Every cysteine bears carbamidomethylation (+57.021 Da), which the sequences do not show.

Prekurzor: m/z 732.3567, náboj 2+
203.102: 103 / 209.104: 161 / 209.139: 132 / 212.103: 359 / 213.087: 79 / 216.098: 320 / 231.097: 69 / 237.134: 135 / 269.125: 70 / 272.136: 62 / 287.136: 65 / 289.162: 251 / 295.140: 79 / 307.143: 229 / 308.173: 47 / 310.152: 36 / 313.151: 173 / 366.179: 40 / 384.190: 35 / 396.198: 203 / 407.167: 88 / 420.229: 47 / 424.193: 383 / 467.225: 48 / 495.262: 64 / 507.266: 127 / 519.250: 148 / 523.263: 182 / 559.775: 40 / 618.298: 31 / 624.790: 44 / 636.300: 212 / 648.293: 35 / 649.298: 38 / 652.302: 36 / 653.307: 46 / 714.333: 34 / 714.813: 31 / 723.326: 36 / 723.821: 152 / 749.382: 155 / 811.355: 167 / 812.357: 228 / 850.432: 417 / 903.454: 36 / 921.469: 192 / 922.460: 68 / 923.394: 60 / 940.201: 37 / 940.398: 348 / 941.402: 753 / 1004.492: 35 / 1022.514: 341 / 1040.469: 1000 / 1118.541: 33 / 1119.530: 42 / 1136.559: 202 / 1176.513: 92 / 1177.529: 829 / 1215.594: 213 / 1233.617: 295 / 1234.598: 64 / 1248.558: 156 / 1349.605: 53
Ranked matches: {"ETPNTATIESLCK": "99%"}
Calculated mass: 1462.6974 Da
Share of listed intensity explained: 30%
Backbone bonds with an ion: 9 of 12
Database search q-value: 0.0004
From protein: Proline--tRNA ligase (proS, B1XP53)
Observed mass: 1462.699 Da
Residues whose order the peaks leave open: E1-T2, E9-S10, C12-K13
Interpreted peaks:
a2: 203.102
b2-H2O: 213.087
b2: 231.097
internal-NTA-H2O: 269.125
internal-NTA: 287.136
internal-TPN-H2O: 295.140
y2: 307.143
internal-TPN: 313.151
internal-PNTA: 384.190
y3: 420.229
y10-H2O++: 559.775
y5: 636.300
y6: 749.382
y7: 850.432
y8-H2O: 903.454
y8: 921.469
y9: 1022.514
y10-H2O: 1118.541
y10-NH3: 1119.530
y10: 1136.559
y11-H2O: 1215.594
y11: 1233.617

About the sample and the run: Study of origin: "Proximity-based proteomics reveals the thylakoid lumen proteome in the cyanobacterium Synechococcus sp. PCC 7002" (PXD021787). Species listed for the study: Synechococcus sp. and Picosynechococcus sp. PCC 7002. Conditions of this sample: strain: PCC 7002; material: cells; medium: A+ medium, 37 °C, continuous light; treatment: biotin-phenol 2.5 mM 30 min then H2O2 10 mM 1 min (APEX2 labelling); extract: streptavidin enrichment of biotinylated proteins, on-bead trypsin digest. The proteins were cleaved with trypsin. The peptides were measured on Q Exactive HF-X. These are deconvoluted peaks, so an ion of higher charge, the precursor included, can appear at its 1+ m/z.